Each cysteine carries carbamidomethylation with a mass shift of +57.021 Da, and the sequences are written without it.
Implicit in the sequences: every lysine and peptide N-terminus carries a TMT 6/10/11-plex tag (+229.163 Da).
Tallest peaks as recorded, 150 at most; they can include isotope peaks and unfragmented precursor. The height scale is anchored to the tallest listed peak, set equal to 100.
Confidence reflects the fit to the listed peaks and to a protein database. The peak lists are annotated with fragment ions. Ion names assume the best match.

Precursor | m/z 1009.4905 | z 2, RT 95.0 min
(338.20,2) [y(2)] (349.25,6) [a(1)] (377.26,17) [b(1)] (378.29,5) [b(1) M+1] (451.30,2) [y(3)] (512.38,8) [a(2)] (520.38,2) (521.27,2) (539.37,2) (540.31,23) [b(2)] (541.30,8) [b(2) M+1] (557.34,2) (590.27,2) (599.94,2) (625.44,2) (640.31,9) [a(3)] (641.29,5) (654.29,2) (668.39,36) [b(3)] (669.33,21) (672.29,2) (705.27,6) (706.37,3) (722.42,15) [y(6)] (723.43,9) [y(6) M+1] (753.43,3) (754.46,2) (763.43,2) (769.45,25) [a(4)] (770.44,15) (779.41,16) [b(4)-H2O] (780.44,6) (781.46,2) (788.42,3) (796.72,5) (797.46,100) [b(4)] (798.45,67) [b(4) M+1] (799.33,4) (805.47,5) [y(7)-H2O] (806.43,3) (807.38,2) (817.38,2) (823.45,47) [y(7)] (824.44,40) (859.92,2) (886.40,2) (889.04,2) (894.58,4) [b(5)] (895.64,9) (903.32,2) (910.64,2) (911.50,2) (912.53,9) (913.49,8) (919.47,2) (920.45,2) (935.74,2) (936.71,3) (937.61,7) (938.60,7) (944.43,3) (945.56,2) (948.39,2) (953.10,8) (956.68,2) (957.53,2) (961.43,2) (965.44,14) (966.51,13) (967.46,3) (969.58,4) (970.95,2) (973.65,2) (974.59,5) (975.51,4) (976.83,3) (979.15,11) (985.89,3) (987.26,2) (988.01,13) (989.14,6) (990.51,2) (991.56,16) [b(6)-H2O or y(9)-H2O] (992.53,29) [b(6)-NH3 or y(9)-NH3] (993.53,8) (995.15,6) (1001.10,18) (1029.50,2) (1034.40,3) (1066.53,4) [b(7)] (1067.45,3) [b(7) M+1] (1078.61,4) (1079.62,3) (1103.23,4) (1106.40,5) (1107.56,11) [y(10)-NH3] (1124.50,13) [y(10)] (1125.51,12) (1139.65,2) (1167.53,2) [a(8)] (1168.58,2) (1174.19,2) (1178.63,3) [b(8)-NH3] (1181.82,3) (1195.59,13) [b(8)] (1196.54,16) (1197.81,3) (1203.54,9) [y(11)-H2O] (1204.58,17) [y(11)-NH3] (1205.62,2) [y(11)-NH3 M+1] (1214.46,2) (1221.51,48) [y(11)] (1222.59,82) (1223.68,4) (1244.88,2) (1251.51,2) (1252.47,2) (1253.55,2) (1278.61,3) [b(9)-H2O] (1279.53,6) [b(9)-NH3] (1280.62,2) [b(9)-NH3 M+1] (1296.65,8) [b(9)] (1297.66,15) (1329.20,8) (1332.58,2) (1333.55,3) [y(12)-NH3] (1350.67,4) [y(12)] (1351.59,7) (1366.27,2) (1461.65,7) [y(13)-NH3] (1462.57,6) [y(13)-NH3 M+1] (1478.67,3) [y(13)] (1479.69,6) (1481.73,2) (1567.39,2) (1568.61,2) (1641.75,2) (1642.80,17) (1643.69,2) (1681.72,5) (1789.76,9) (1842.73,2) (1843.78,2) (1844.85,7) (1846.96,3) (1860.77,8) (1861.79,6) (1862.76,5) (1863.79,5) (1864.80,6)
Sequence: FYQEPN[Deamidated]GETPSSLYR
Confidence: weak, 55%
Neutral mass: 2016.966 Da

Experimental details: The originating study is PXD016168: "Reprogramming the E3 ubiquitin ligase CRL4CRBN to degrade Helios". Species of origin: Homo sapiens. Digestion protease: trypsin. Instrument and fragmentation method: Orbitrap Fusion Lumos, CID. Fragments were measured at unit resolution, so match them within 0.5 m/z.